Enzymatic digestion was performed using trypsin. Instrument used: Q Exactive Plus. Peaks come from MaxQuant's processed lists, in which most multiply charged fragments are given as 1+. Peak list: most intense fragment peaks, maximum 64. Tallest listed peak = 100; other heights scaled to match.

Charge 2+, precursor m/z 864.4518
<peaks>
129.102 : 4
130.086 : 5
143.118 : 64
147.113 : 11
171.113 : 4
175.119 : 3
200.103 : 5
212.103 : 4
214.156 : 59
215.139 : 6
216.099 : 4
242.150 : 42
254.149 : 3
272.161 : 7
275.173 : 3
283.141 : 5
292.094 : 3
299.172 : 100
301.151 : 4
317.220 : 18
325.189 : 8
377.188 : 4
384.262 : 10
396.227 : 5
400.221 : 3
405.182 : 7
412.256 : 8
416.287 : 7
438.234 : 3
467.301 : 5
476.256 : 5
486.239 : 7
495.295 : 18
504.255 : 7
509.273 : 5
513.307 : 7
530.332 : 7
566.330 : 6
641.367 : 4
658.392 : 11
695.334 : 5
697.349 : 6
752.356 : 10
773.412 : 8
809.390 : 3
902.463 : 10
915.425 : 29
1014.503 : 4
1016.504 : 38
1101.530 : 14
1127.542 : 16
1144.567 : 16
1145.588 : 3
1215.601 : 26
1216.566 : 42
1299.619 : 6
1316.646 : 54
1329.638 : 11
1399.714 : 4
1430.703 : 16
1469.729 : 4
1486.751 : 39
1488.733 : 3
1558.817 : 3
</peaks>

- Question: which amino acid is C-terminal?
  K, lysine.

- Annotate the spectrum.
  y1 = 147.113, y3 = 317.220, y4 = 416.287, y5 = 530.332, y6 = 658.392, y7 = 773.412, y8 = 902.463, y9 = 1016.504, y10 = 1144.567, y11 = 1215.601, y12 = 1316.646, y14 = 1486.751, b1 = 171.113, b2 = 242.150, b3 = 299.172, b4 = 412.256, b5 = 513.307, y1-H2O = 129.102, y1-NH3 = 130.086, y6-NH3 = 641.367, y10-NH3 = 1127.542, y12-NH3 = 1299.619, y14-NH3 = 1469.729, b5-H2O = 495.295, b6-H2O = 566.330, a1 = 143.118, a2 = 214.156, a4 = 384.262, internal-AQ = 200.103, internal-LT = 215.139, internal-GLT-H2O = 254.149, internal-GLT = 272.161, internal-TAQ-H2O = 283.141, internal-TAQ = 301.151

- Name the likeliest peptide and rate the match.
  [+57.0215]-LAGLTAQNEDQNVGIK 85%

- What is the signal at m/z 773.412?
  For m/z 773.412, the assignment is y7: the last 7 residues (DQNVGIK), charge 1+.

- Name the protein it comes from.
  Heat shock protein 60 (hsp60, Q8GC75), residues 18 to 33; it is shared, with other genes numbering 2.